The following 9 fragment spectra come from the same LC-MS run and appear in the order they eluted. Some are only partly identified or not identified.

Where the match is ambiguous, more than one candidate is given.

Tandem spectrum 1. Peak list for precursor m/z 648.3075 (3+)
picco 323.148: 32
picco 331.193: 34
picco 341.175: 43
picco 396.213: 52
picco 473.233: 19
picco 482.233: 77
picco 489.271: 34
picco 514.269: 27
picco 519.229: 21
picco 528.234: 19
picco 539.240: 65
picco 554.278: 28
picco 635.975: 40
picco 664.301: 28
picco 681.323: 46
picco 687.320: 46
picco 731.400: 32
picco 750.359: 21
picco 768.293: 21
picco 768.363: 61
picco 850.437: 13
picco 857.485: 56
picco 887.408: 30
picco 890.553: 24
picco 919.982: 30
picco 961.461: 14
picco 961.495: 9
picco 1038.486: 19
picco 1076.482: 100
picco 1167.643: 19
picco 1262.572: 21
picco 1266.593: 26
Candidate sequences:
* KTTN(deam)DITDADVSQASGYR (leaning, 70%)
Observed mass: 1941.901 Da
Explained peaks:
331.19	b3
341.18	y6++
482.23	y4
664.30	y6-NH3
681.32	y6
687.32	b13-NH3++
750.36	y7-H2O
768.36	y7
961.46	b9
1076.48	b10
1262.57	b12

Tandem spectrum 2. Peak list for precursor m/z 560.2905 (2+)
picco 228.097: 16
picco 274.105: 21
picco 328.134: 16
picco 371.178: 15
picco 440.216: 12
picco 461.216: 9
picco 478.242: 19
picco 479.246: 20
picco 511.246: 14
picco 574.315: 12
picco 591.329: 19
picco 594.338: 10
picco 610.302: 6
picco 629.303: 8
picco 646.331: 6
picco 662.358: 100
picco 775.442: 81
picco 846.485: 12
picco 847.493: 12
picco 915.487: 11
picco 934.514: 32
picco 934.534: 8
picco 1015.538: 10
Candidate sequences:
* DASALAIYGT(-h2o)R (fairly confident, 85%)
Mods: dehydration on T10
Bonds covered: 5 of 10
Protein match: TonB-linked outer membrane protein, SusC/RagA family (SAMN05444388_10450, A0A1M5M556)
Observed mass: 1118.566 Da
Explained peaks:
274.11	b3
440.22	b5-H2O
461.22	y4-NH3
478.24	y4
511.25	b6-H2O
591.33	y5
662.36	y6
775.44	y7
846.49	y8
847.49	y8 M+1

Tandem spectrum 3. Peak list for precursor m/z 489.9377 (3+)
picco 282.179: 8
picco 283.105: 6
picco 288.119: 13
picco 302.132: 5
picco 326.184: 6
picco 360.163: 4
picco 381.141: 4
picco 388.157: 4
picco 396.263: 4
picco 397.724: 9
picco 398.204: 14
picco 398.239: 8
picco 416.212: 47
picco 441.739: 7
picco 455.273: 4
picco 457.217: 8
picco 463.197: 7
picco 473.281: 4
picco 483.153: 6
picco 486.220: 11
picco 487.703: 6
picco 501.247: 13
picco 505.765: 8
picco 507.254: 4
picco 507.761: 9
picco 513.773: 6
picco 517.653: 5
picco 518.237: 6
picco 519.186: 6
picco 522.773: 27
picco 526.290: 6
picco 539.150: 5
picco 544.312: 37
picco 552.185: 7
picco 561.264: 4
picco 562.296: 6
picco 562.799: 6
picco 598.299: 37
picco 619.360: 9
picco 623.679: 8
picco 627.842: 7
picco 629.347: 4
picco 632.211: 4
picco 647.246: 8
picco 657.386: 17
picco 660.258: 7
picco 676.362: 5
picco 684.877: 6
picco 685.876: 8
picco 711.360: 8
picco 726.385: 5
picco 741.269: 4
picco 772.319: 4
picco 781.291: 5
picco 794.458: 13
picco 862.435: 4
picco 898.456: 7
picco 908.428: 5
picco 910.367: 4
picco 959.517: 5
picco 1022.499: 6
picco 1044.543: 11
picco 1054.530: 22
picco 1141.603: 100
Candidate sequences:
* VNIPSYHLKPGDK (confident, 99%)
Mods: none
Bonds covered: 8 of 12
Protein match: Small ribosomal subunit protein uS4 (rpsD, A5FN16)
Observed mass: 1466.791 Da
Peptide ends: one end was not made by the enzyme
Explained peaks:
302.13	y3-NH3
388.16	SYH internal
397.72	y7++
398.20	y4-H2O
416.21	y4
501.25	SYHL internal
513.77	y9-H2O++
522.77	y9++
526.29	y5-H2O
544.31	y5
562.30	y10-H2O++
562.80	y10-NH3++
598.30	PSYHL internal
627.84	y11++
657.39	y6
676.36	y12-NH3++
684.88	y12++
794.46	y7
1044.54	y9
1141.60	y10

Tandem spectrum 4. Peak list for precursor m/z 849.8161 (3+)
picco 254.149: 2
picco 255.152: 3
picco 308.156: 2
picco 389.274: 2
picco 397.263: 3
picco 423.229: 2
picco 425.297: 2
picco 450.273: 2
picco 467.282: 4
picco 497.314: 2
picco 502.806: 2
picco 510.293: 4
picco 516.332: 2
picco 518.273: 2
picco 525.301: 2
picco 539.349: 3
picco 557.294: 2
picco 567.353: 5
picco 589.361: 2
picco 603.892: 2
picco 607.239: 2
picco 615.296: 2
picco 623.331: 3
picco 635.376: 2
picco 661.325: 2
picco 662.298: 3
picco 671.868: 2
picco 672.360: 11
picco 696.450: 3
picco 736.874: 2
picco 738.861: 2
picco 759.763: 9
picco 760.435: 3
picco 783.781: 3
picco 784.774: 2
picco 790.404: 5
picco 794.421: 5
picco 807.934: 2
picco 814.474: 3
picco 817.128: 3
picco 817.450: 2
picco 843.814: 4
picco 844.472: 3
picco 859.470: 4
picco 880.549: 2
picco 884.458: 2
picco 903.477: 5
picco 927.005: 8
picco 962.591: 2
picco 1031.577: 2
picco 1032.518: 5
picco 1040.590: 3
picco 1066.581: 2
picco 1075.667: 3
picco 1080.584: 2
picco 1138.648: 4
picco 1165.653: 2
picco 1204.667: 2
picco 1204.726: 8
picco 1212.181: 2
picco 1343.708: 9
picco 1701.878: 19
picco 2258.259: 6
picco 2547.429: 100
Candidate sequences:
* VTAPVVKPAVIEPITEIKEEN(deam)AAK (fairly confident, 90%)
Mods: deamidation on N21
Bonds covered: 12 of 23
Protein match: Uncharacterized protein (SAMN05444388_102164, A0A1M5ILU5)
Observed mass: 2546.426 Da
Explained peaks:
254.15	b3-H2O
450.27	b5-H2O
510.29	PAVIE internal
567.35	b6
662.30	y6
672.36	y12++
736.87	y13++
790.40	y7
814.47	b16-NH3++
843.81	p-H2O+++
903.48	y8
927.01	y17++
962.59	b10
1031.58	y19-H2O++
1032.52	y9
1040.59	y19++
1075.67	b11
1138.65	y21++
1165.65	b22++
1204.73	b12
1343.71	y12
2258.26	y21-H2O
2547.43	p

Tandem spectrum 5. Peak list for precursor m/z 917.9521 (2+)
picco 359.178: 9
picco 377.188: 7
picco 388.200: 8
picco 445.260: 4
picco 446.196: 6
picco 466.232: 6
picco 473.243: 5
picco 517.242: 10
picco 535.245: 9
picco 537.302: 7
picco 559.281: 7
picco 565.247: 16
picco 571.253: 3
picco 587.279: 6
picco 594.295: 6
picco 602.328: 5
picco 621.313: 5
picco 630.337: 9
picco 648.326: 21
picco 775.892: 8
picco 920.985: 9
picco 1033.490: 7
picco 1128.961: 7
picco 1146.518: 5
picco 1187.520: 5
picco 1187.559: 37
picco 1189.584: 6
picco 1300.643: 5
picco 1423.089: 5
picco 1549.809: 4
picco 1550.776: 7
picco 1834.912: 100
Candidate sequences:
* ASQFTIPGFIAHDTSDK (fairly confident, 85%)
Mods: none
Bonds covered: 4 of 16
Protein match: Alpha/beta hydrolase fold (SAMN05444388_103219, A0A1M5KUM5)
Observed mass: 1833.890 Da
Peptide ends: one end was not made by the enzyme
Explained peaks:
517.24	y9++
535.25	b5
565.25	y5
594.30	y11++
630.34	b6-H2O
648.33	b6
1033.49	y9
1187.56	y11
1300.64	y12

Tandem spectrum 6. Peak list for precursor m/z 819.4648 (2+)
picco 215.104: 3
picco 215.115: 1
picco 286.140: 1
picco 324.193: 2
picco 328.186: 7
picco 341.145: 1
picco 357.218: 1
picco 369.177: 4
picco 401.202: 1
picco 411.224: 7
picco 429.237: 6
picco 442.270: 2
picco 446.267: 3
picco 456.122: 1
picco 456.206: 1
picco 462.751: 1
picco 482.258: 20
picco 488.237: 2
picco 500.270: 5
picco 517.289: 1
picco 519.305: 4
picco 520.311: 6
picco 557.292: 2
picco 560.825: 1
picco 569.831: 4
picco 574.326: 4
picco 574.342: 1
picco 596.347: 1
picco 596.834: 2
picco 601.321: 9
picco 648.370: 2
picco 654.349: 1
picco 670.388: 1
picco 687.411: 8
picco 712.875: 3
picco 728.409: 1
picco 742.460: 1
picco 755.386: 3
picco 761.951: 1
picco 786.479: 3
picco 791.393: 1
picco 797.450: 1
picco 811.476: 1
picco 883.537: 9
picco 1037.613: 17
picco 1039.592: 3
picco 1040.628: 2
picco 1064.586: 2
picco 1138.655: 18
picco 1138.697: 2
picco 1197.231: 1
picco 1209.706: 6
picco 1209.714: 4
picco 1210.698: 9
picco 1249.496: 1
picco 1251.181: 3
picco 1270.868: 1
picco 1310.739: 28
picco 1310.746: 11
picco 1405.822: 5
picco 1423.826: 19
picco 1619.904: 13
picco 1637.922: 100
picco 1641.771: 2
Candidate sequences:
* DVITATAT(-h2o)PVLQGITR (fairly confident, 90%)
Mods: dehydration on T8
Bonds covered: 11 of 15
Protein match: DNA-directed RNA polymerase subunit beta' (rpoC, A5FIJ4)
Observed mass: 1636.915 Da
Explained peaks:
215.10	b2
328.19	b3
411.22	b4-H2O
429.24	b4
442.27	y8++
446.27	y4
482.26	b5-H2O
500.27	b5
519.31	y10++
560.83	y11-H2O++
569.83	y11++
574.33	y5
596.35	y12-H2O++
596.83	y12-NH3++
601.32	b6
654.35	b7-H2O
670.39	y6-NH3
687.41	y6
755.39	b8
761.95	y15++
786.48	y7
883.54	y8
1037.61	y10
1064.59	b11
1138.66	y11
1209.71	y12
1310.74	y13
1405.82	y14-H2O
1423.83	y14
1637.92	p

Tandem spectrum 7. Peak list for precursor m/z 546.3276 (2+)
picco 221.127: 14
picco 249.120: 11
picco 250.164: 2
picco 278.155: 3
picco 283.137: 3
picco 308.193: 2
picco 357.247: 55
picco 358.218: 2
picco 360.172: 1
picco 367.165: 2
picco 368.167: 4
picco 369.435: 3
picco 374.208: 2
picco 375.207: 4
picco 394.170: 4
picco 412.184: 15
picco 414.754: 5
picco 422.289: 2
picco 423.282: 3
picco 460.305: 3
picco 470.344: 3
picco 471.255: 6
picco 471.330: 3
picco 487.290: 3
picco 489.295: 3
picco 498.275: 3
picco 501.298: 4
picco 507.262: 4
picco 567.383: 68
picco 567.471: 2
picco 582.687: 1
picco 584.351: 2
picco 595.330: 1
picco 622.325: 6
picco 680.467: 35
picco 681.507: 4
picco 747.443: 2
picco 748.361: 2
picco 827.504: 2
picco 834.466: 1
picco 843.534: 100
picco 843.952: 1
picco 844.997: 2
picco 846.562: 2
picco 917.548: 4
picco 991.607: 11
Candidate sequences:
* TFYLPIPLK (confident, 99%)
Mods: none
Bonds covered: 5 of 8
Observed mass: 1090.641 Da
Peptide ends: one end was not made by the enzyme
Explained peaks:
221.13	a2
249.12	b2
308.19	PIP internal
357.25	y3
374.21	YLP internal
394.17	b3-H2O
412.18	b3
487.29	y8-NH3++
507.26	b4-H2O
567.38	y5
622.33	b5
680.47	y6
843.53	y7

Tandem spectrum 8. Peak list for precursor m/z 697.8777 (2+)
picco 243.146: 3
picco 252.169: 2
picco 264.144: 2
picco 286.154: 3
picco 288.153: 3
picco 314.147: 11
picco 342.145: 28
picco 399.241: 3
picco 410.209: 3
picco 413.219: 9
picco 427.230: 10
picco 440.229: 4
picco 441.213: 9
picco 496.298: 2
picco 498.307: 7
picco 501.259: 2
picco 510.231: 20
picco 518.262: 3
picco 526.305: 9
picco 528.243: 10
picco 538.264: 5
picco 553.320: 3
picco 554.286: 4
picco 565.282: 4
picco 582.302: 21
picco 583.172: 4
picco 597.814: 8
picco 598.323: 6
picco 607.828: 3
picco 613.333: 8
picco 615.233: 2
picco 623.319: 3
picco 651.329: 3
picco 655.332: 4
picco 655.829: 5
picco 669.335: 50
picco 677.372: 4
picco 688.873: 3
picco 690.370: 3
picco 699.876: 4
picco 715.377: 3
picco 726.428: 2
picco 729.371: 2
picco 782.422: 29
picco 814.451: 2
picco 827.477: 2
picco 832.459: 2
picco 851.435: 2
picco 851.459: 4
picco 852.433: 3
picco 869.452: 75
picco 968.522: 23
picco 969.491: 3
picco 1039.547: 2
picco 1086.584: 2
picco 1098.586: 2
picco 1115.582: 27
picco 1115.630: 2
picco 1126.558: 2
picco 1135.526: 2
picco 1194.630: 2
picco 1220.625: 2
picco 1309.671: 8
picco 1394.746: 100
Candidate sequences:
* LS(-h2o)PFVSLSPFYR (doubtful, 35%)
Observed mass: 1393.741 Da
Explained peaks:
252.17	a3
288.15	SLS internal
314.15	S(-h2o)PF internal
399.24	a4
413.22	S(-h2o)PFV internal
427.23	b4
498.31	a5
526.31	b5
565.28	y4-NH3
582.30	y4
597.81	y10-H2O++
613.33	b6
651.33	y5-H2O
669.34	y5
688.87	p-H2O++
726.43	b7
782.42	y6
851.44	y7-H2O
852.43	y7-NH3
869.45	y7
968.52	y8
1039.55	b10-H2O
1115.58	y9
1194.63	y10-H2O
1220.63	b11
1394.75	p

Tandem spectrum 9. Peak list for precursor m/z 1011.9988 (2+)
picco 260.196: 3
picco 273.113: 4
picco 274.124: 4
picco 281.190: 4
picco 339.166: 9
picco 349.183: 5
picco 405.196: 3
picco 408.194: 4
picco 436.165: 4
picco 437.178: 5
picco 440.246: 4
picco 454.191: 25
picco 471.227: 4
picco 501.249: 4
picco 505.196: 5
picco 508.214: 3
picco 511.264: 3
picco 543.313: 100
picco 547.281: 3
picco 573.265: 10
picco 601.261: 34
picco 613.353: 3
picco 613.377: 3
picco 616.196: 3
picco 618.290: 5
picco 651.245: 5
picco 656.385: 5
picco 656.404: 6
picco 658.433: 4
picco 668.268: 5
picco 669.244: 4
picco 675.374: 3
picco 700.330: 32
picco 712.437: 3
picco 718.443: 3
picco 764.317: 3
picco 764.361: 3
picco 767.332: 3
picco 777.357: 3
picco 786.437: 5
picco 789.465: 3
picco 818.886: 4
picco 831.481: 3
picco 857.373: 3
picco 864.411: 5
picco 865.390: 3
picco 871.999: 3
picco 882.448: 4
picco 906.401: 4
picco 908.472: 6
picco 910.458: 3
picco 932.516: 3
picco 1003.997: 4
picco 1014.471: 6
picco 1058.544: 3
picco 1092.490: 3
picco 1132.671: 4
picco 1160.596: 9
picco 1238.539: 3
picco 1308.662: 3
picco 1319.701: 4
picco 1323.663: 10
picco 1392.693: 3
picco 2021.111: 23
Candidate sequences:
* (pyro)-EVQDFVYNNFEIPADLK (leaning, 75%)
Observed mass: 2021.983 Da
Explained peaks:
260.20	y2
339.17	b3
454.19	b4
543.31	y5
573.27	a5
601.26	b5
656.40	y6
700.33	b6
932.52	y8
1160.60	y10
1238.54	b10
1323.66	y11

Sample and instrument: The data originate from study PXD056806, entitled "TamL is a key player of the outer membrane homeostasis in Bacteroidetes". Organism of origin: Flavobacterium johnsoniae. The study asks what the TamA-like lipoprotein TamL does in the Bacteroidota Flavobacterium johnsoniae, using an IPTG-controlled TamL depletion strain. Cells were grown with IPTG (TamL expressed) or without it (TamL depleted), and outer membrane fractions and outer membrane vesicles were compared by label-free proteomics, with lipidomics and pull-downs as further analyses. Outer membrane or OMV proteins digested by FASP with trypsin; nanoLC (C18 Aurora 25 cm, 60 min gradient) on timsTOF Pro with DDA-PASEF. The sample: medium: CYE medium. Digestion of the proteins employed trypsin. These spectra were measured on timsTOF Pro.